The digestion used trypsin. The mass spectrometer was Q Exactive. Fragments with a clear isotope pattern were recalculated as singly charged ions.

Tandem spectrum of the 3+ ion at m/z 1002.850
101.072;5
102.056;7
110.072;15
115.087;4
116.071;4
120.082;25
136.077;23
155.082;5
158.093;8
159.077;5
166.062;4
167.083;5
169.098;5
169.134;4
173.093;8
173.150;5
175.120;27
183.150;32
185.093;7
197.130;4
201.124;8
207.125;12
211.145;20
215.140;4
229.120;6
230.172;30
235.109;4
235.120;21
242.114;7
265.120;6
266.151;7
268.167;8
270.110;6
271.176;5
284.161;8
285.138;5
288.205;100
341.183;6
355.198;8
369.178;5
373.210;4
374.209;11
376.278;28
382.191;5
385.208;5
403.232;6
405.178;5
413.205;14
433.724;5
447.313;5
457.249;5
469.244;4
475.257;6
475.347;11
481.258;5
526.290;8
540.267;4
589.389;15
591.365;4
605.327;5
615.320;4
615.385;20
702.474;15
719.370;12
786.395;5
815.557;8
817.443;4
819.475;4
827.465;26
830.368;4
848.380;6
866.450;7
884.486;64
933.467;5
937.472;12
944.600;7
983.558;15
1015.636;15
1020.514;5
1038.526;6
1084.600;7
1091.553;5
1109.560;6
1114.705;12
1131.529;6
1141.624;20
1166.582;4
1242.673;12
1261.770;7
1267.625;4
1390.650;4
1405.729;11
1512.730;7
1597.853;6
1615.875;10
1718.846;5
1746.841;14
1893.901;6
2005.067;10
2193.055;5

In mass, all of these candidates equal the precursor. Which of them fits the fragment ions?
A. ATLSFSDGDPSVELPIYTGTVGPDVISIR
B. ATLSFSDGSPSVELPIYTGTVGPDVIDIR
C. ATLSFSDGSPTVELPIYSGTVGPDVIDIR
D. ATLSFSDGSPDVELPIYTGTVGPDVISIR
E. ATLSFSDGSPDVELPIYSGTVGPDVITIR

Candidate B. Matches among the b and y ions: 5 for A, 14 for B, 11 for C, 5 for D and 4 for E.

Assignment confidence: very high, 99%
Fragment ions: 288.205 is y2, 884.486 is y8, 183.150 is internal LP-CO, 175.120 is y1, 827.465 is y7, 120.082 is F immonium, 136.077 is Y immonium, 1141.624 is y11, 615.385 is y5, 211.145 is internal LP, 983.558 is y9, 413.205 is internal PSVE, 1242.673 is y12, 1405.729 is y13, 374.209 is internal PIY, 1615.875 is y15, 526.290 is internal PSVEL, 268.167 is b3-H2O, 158.093 is y1-NH3, 284.161 is internal PSV, 201.124 is internal LS, 173.093 is b2, 355.198 is b4-H2O, 242.114 is internal GSP, 185.093 is internal SP, 1084.600 is y10, 266.151 is internal PSV-H2O, 102.056 is E immonium, 270.110 is internal GPD, 475.257 is internal PIYT, 229.120 is internal VE, 848.380 is b9-H2O, 1131.529 is b12-H2O, 403.232 is y3, 265.120 is internal YT, 1597.853 is y15-H2O, 155.082 is b2-H2O, 167.083 is internal SP-H2O, 271.176 is y2-NH3, 159.077 is internal TG, 369.178 is internal VGPD, 373.210 is b4, 540.267 is internal PDVID, 215.140 is internal TL, 197.130 is internal TL-H2O, 235.109 is internal SF